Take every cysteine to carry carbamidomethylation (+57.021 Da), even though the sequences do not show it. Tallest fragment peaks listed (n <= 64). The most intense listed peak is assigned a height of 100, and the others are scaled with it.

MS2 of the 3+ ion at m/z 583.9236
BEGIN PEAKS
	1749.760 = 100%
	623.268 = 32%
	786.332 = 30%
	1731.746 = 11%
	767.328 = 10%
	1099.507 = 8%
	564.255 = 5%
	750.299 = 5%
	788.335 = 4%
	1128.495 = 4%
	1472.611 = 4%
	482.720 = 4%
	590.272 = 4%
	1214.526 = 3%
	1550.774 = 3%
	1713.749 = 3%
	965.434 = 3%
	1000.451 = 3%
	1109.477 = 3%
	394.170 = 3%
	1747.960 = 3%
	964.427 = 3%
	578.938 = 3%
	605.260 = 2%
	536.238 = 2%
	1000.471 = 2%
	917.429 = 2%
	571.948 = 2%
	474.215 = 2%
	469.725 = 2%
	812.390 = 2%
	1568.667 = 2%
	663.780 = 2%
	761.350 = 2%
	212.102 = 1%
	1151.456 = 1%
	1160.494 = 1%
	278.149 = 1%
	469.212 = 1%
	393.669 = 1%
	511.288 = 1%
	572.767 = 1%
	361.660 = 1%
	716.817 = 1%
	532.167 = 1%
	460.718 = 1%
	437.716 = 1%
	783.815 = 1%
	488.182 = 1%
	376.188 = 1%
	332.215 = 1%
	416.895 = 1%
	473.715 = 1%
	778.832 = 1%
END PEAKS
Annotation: y2 278.149, y4 536.238, y5 623.268, y6 786.332, y6^2+ 393.669, y7 1000.471, y8 1160.494, b5 590.272, b6 750.299, b7 964.427, b7^2+ 482.720, b8^2+ 564.255, b9 1214.526, b11 1472.611, y5-H2O 605.260, b7-H2O^2+ 473.715, b8-H2O 1109.477, b10-NH3^2+ 663.780, precursor 1749.760, b7 iso1 965.434
Peptide call: FGHTFCK[+86.0368]YSEEMK
Assignment confidence: 90%
Calculated monoisotopic mass: 1748.7538 Da; Error: -2.8 ppm; Cleavages seen: 6 of 12; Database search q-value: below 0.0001; Observed mass: 1748.749 Da; Residues whose order the peaks leave open: F1-F5, M12-K13

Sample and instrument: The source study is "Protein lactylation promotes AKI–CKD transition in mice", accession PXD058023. The material is from Mus musculus. The sample: material: kidney. The enzyme used for digestion was trypsin. Recorded on timsTOF Pro. Fragment m/z values are singly charged equivalents where a charge could be assigned, and as recorded otherwise.